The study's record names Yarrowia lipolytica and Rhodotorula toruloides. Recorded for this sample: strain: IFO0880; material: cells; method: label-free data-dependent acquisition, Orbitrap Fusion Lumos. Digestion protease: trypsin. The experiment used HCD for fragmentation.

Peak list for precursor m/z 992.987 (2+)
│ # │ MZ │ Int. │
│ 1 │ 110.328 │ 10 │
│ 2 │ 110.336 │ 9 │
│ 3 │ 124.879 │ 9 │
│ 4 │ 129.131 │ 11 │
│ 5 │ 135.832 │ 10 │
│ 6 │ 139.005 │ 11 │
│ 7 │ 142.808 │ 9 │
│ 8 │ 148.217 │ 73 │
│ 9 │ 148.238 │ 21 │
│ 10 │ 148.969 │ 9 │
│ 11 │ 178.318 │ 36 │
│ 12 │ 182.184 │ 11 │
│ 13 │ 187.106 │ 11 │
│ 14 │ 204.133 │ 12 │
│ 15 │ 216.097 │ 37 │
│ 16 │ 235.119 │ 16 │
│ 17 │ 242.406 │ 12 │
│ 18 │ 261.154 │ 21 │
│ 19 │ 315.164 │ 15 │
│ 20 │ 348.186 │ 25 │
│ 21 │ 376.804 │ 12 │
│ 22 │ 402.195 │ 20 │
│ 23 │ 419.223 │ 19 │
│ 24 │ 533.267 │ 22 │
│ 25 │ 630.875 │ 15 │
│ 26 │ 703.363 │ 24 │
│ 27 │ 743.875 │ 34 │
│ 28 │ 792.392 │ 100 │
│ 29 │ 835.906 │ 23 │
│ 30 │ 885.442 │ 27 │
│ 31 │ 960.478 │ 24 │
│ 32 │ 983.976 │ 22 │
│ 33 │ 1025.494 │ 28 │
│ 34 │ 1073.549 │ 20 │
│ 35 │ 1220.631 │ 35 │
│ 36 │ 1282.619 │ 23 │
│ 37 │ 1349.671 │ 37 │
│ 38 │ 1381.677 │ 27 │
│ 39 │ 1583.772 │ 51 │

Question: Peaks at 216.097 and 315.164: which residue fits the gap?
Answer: They sit 99.067 apart, and that matches valine (V) (residue mass 99.068).

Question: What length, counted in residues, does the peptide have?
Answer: Residue count: 19.

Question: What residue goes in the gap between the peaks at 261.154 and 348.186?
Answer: The distance between the peaks is 87.032, which fits the residue mass of serine (S), 87.032.

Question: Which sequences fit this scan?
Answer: SQVSPHEFLQEVANASGGK
Match confidence: almost certain
Competing matches: none found

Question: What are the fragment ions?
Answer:
m/z 187.106: y2-NH3
m/z 204.133: y2
m/z 216.097: b2
m/z 235.119: internal-PH
m/z 261.154: y3
m/z 315.164: b3
m/z 348.186: y4
m/z 402.195: b4
m/z 419.223: y5
m/z 533.267: y6
m/z 703.363: y8
m/z 743.875: y14++
m/z 792.392: y15++
m/z 835.906: y16++
m/z 885.442: y17++
m/z 960.478: y10
m/z 983.976: precursor-H2O++
m/z 1025.494: b9
m/z 1073.549: y11
m/z 1220.631: y12
m/z 1282.619: b11
m/z 1349.671: y13
m/z 1381.677: b12
m/z 1583.772: y15

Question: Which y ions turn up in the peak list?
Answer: y2, y3, y4, y5, y6, y8, y10, y11, y12, y13, y14, y15, y16 and y17.

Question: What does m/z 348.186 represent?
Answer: It is y4 at m/z 348.186: the last 4 residues (SGGK), charge 1+.

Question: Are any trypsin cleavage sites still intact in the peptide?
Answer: No missed sites.